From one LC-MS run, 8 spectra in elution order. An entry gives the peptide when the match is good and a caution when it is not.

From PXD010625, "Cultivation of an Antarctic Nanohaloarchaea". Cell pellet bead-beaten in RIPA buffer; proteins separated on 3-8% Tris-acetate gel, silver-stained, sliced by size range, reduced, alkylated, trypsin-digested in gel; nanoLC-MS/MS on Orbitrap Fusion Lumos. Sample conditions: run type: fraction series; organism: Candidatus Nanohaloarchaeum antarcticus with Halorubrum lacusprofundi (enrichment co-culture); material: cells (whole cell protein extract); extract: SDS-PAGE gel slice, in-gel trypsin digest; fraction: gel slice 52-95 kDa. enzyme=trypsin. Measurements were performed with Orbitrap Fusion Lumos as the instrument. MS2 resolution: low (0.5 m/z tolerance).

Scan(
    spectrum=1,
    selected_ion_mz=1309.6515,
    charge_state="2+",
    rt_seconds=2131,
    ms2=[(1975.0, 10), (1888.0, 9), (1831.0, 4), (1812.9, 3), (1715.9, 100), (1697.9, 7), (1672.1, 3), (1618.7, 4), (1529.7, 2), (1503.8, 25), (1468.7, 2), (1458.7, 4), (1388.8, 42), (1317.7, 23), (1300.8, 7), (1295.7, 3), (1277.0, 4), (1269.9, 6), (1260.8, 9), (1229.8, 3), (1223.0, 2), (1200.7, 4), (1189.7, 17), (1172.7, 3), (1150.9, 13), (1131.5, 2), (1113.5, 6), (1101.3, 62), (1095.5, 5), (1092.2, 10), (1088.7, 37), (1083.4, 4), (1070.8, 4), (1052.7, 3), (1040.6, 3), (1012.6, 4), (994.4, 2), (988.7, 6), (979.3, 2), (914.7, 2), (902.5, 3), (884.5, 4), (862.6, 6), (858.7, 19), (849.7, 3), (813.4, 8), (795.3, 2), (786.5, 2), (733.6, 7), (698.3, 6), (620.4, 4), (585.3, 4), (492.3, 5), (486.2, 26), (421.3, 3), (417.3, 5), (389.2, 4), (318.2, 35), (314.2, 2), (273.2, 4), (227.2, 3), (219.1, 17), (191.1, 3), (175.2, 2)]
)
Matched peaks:
175.2	y1 +R
421.3	y3 +FV
492.3	y4 +A
620.4	y5 +K
733.6	y6 +L
862.6	y7 +E
1088.7	y9 +PE
1189.7	y10 +T
1260.8	y11 +A
1317.7	y12 +G
1388.8	y13 +A
1503.8	y14 +D
1618.7	y15 +D
1715.9	y16 +P
858.7	y16(2+)
1831.0	y17 +D
1888.0	y18 +G
1975.0	y19 +S
1052.7	y20(2+) +E
1101.3	y21(2+) +P
1150.9	y22(2+) +V
219.1	b2 +AF
318.2	b3 +V
417.3	b4 +V
902.5	b9
1529.7	b16
1172.7	y10-17
1697.9	y16-18
1812.9	y17-18
1092.2	y21-18(2+)
884.5	b9-18
191.1	a2
389.2	a4
486.2	a5
Candidates: {"AFVVPESGDPDDAGATPEELKAFVR isolated at M+1": "probable"}

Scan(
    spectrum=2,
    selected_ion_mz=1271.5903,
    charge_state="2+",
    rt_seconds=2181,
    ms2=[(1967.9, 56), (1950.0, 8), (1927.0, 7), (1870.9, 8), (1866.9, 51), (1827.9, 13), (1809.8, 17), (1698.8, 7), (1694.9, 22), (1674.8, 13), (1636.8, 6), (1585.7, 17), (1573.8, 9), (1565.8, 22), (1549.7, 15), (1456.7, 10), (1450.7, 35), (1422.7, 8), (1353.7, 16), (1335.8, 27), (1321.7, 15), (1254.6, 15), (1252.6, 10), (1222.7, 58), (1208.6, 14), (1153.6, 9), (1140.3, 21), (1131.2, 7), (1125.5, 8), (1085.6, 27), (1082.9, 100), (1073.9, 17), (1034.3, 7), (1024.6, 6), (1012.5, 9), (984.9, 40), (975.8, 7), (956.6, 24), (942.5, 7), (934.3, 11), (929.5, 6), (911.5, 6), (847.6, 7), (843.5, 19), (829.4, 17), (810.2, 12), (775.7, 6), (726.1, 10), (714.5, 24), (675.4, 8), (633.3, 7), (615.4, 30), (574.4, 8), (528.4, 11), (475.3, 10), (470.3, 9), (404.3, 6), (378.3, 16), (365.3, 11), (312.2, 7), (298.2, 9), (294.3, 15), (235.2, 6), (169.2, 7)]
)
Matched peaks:
294.3	y2 +FK
365.3	y3 +A
528.4	y4 +Y
615.4	y5 +S
714.5	y6 +V
843.5	y7 +E
956.6	y8 +L
1085.6	y9 +E
1222.7	y10 +H
1335.8	y11 +I
1450.7	y12 +D
726.1	y12(2+)
1565.8	y13 +D
1694.9	y14 +E
1809.8	y15 +D
1866.9	y16 +G
934.3	y16(2+)
1967.9	y17 +T
984.9	y17(2+)
1034.3	y18(2+) +V
1082.9	y19(2+) +P
1140.3	y20(2+) +D
378.3	b3 +VYD
475.3	b4 +P
574.4	b5 +V
675.4	b6 +T
847.6	b8 +GD
1456.7	b13
1585.7	b14 +E
1698.8	b15 +L
1827.9	b16 +E
1927.0	b17 +V
1950.0	y17-18
1131.2	y20-18(2+)
829.4	b8-18
235.2	a2
Candidates: {"VYDPVTGDEDDIHELEVSYAFK isolated at M+1": "confident"}

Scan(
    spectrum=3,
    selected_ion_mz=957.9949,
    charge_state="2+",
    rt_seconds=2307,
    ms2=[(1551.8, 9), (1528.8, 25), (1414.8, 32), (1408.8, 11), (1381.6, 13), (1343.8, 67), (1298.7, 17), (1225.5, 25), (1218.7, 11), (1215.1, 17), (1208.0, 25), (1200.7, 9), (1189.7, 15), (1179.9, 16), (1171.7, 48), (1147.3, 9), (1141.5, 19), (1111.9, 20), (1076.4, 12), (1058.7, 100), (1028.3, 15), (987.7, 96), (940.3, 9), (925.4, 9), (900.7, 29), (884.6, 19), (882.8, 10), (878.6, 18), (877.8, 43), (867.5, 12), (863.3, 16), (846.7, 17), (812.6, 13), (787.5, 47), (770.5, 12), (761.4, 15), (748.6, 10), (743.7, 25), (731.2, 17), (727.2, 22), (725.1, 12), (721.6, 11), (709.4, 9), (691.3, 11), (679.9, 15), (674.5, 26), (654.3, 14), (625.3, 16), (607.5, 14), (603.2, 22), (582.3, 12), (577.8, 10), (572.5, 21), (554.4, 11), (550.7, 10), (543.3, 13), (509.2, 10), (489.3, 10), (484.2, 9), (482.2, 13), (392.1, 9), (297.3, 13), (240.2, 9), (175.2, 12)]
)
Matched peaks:
489.3	y5
603.2	y6 +N
674.5	y7 +A
787.5	y8 +L
900.7	y9 +L
987.7	y10 +S
1058.7	y11 +A
1171.7	y12 +L
1343.8	y13 +D[+57.0215]
1414.8	y14 +A
1528.8	y15 +N
572.5	b6
770.5	y8-17
240.2	b3-18
484.2	b5-17
554.4	b6-18
727.2	b7-17
1408.8	b14-18
Candidates: {"GTVENAD[+57.0215]LASLLANVGDAK": "probable"}

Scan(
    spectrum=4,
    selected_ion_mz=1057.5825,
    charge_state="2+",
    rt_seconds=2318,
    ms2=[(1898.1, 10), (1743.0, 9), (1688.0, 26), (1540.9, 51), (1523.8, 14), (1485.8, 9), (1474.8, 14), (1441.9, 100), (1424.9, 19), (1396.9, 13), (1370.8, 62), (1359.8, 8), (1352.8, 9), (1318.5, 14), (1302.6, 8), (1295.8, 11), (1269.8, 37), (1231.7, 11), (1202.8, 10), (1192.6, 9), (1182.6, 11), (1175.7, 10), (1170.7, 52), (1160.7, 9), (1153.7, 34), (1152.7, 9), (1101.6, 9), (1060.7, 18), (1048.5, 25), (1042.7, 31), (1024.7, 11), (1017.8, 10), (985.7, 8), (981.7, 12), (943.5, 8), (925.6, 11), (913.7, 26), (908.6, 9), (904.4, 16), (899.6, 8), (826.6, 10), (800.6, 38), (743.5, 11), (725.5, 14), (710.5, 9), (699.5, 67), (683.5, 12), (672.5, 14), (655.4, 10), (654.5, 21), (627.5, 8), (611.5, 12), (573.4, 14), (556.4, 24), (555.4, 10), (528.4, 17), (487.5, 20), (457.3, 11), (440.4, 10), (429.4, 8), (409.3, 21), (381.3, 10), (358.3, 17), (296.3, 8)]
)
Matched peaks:
487.5	y5
699.5	y7 +PD
800.6	y8 +T
913.7	y9 +I
1042.7	y10 +E
1170.7	y11 +Q
1269.8	y12 +V
1370.8	y13 +T
1441.9	y14 +A
1540.9	y15 +V
1688.0	y16 +F
1898.1	y18 +PL
573.4	b5
672.5	b6 +V
743.5	b7 +A
943.5	b9 +TV
1024.7	y10-18
1152.7	y11-18
1153.7	y11-17
1352.8	y13-18
1424.9	y14-17
296.3	b3-17
409.3	b4-17
555.4	b5-18
556.4	b5-17
654.5	b6-18
725.5	b7-18
826.6	b8-18
925.6	b9-18
1182.6	b11-18
1295.8	b12-18
1396.9	b13-18
1048.5	p-18(2+)
Candidates: {"QSPLFVATVQEITPDGAVIK isolated at M+1": "confident"}

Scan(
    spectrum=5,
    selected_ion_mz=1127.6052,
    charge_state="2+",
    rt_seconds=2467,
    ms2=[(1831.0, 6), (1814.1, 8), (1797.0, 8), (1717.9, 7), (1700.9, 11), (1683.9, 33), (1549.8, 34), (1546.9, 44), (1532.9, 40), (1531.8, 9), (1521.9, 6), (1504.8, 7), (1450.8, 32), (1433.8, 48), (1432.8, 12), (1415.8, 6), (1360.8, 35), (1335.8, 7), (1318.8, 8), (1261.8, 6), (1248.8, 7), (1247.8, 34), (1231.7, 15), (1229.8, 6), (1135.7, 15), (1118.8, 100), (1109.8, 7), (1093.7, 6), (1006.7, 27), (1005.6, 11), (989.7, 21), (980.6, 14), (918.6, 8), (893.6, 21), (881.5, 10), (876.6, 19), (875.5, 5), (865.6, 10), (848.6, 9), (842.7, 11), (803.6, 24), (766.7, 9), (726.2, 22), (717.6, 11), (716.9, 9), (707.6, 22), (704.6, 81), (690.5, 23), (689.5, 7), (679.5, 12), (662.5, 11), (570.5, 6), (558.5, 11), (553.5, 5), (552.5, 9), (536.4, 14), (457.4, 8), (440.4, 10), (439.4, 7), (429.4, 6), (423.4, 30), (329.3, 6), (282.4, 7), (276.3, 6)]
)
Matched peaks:
276.3	y2 +EK
423.4	y3 +F
536.4	y4 +I
704.6	y6 +PA
803.6	y7 +V
918.6	y8 +D
1005.6	y9 +S
1247.8	y11 +EL
1360.8	y12 +I
1546.9	y13 +W
1683.9	y14 +H
842.7	y14(2+)
1797.0	y15 +L
329.3	b3 +QSI
457.4	b4 +Q
570.5	b5 +L
707.6	b6 +H
893.6	b7 +W
1006.7	b8 +I
1135.7	b9 +E
1248.8	b10 +L
1335.8	b11 +S
1450.8	b12 +D
726.2	b12(2+)
1549.8	b13 +V
1717.9	b15 +PA
1831.0	b16 +I
1229.8	y11-18
439.4	b4-18
440.4	b4-17
552.5	b5-18
689.5	b6-18
690.5	b6-17
875.5	b7-18
876.6	b7-17
989.7	b8-17
1231.7	b10-17
1318.8	b11-17
1432.8	b12-18
1433.8	b12-17
1531.8	b13-18
1532.9	b13-17
766.7	b13-18(2+)
1700.9	b15-17
1814.1	b16-17
429.4	a4
679.5	a6
865.6	a7
1521.9	a13
Candidates: {"QSIQLHWIELSDVPAIFEK isolated at M+1": "confident"}

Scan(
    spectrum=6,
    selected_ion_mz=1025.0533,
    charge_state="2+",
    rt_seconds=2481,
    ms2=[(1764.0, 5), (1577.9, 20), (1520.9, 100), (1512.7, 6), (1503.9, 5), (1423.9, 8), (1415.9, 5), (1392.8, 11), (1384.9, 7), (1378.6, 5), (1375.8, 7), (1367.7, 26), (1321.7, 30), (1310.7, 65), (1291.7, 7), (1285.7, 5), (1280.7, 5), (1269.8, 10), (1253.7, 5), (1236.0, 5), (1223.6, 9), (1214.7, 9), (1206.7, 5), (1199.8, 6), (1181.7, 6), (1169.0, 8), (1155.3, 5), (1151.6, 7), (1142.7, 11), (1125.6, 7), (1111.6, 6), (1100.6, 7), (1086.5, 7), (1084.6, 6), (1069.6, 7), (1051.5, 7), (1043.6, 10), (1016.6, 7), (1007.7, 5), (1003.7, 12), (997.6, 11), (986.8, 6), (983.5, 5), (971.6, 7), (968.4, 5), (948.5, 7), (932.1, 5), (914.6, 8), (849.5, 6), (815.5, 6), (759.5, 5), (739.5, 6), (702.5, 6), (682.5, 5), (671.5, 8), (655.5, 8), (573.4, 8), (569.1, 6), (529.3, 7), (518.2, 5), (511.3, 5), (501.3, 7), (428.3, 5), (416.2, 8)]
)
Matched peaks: nothing assigned
Candidates: no confident match

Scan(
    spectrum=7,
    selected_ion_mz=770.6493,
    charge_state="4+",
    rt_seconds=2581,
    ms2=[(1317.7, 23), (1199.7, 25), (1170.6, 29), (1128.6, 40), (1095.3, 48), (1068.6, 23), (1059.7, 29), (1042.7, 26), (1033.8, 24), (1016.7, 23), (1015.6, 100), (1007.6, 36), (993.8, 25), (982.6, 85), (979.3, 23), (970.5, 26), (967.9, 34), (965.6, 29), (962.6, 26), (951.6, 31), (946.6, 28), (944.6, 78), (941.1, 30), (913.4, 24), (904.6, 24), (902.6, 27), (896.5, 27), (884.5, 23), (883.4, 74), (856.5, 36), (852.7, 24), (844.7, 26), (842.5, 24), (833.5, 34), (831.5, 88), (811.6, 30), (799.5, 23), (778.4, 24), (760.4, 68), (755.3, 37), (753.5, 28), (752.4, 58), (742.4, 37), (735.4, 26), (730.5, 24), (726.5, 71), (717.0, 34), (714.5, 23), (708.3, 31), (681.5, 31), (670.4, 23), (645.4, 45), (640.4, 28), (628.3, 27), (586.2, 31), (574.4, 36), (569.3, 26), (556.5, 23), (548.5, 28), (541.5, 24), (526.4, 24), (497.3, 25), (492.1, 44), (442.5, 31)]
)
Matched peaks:
574.4	y6
645.4	y7 +A
760.4	y8 +D
831.5	y9 +A
944.6	y10 +L
1015.6	y11 +A
1128.6	y12 +I
1199.7	y13 +A
755.3	b6
883.4	b7 +Q
442.5	b7(2+)
982.6	b8 +V
548.5	b9(2+) +I
884.5	b7 M+1
1016.7	y11 M+1
Candidates: {"EHYPDLQVIGGNIATAEAAIALADAGVDGVK isolated at M+1": "probable"}

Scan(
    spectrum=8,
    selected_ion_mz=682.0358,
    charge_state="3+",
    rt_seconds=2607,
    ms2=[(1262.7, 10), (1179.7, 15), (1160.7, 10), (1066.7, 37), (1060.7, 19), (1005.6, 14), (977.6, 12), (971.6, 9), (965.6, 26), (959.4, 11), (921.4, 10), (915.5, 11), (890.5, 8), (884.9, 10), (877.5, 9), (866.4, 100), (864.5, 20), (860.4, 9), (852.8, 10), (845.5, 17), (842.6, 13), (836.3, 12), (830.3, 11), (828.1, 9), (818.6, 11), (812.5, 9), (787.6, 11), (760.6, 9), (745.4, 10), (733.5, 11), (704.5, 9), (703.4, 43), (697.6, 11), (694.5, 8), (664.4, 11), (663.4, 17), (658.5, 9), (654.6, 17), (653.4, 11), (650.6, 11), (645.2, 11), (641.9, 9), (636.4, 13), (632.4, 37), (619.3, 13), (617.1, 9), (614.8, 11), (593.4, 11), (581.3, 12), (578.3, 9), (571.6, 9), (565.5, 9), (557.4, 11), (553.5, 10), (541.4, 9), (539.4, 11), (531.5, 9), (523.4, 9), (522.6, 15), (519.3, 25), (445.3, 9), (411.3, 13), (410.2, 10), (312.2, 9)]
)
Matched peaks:
519.3	y4
632.4	y5 +L
703.4	y6 +A
866.4	y7 +Y
965.6	y8 +V
1066.7	y9 +T
1179.7	y10 +L
864.5	b9
977.6	b10 +L
733.5	b8-18
1060.7	b11-18
697.6	b14-18(2+)
704.5	y6 M+1
Candidates: {"FATAFVGGILTVYALNETR isolated at M+1": "probable"}